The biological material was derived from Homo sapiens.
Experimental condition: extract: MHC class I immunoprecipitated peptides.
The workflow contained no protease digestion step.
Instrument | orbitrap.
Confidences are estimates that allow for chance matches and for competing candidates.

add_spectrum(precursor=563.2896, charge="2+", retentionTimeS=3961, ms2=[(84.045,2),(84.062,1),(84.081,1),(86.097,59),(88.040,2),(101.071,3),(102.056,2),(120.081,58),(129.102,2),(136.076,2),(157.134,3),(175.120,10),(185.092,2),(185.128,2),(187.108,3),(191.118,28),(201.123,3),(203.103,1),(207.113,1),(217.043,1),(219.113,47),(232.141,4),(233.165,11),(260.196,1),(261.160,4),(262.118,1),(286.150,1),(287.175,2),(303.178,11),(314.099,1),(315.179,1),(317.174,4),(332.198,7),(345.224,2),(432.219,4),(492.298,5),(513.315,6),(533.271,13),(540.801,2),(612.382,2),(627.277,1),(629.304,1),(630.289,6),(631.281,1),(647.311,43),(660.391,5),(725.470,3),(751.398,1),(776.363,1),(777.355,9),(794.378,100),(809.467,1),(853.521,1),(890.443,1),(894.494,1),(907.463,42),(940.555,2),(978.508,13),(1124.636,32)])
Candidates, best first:
* FAIFNTEQR (tentative, 60%)
* FALFNTEQR (tentative, 40%)
The I/L forms fit the peaks equally well.
Fragment ions for the first candidate: 84.045 (imm. E-H2O) | 86.097 (imm. L/I) | 101.071 (imm. Q) | 102.056 (imm. E) | 120.081 (imm. F) | 157.134 (internal-AI-CO) | 175.120 (y(1)+) | 185.128 (internal-AI) | 191.118 (a(2)+) | 219.113 (b(2)+) | 233.165 (internal-IF-CO) | 261.160 (internal-IF) | 262.118 (internal-FN) | 286.150 (y(2)-NH3+) | 303.178 (y(2)+) | 332.198 (b(3)+) | 432.219 (y(3)+) | 533.271 (y(4)+) | 629.304 (y(5)-H2O+) | 630.289 (y(5)-NH3+) | 647.311 (y(5)+) | 776.363 (y(6)-H2O+) | 777.355 (y(6)-NH3+) | 794.378 (y(6)+) | 890.443 (y(7)-NH3+) | 907.463 (y(7)+) | 978.508 (y(8)+)